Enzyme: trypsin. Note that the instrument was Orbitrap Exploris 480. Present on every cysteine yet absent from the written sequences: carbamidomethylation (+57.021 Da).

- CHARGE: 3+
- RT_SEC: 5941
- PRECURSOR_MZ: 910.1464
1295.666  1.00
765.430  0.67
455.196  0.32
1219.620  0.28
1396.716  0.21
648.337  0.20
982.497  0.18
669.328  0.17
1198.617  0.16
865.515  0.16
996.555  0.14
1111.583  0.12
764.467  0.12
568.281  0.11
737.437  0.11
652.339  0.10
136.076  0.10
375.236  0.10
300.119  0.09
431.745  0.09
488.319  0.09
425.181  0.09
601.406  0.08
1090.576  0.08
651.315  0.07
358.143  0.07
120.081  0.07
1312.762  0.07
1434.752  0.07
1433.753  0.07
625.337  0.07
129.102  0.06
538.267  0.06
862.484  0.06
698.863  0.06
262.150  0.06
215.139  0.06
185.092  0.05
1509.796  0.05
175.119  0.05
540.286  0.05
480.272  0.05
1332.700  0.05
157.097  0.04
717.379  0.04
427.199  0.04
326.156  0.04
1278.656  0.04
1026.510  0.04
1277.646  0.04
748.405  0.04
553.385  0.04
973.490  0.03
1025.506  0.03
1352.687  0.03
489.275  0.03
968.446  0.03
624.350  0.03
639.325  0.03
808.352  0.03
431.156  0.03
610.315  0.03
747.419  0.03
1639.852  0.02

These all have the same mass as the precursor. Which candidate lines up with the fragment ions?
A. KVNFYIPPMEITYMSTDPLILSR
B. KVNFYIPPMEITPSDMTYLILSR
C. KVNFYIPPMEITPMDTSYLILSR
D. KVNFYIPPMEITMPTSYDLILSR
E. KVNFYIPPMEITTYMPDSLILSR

B, peptide KVNFYIPPMEITPSDMTYLILSR.

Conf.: fairly confident
Marked peaks: {"175.119": "y1", "262.150": "y2", "375.236": "y3", "488.319": "y4", "601.406": "y5", "764.467": "y6", "865.515": "y7", "996.555": "y8", "1111.583": "y9", "1198.617": "y10", "1295.666": "y11", "648.337": "y11++", "1396.716": "y12", "698.863": "y12++", "1509.796": "y13", "982.497": "y17++", "652.339": "b5", "765.430": "b6", "862.484": "b7", "431.745": "b7++", "480.272": "b8++", "1090.576": "b9", "1219.620": "b10", "610.315": "b10++", "1332.700": "b11", "1433.753": "b12", "717.379": "b12++", "1277.646": "b22++", "973.490": "y17-H2O++", "747.419": "b6-H2O", "748.405": "b6-NH3", "624.350": "a5", "737.437": "a6", "157.097": "internal PS-CO", "185.092": "internal PS", "215.139": "internal IT", "300.119": "internal PSD", "326.156": "internal PPM", "358.143": "internal PME", "425.181": "internal NFY", "431.156": "internal PSDM", "455.196": "internal PPME", "538.267": "internal NFYI", "568.281": "internal PPMEI", "669.328": "internal PPMEIT", "120.081": "F immonium", "136.076": "Y immonium", "1434.752": "b12 13C"}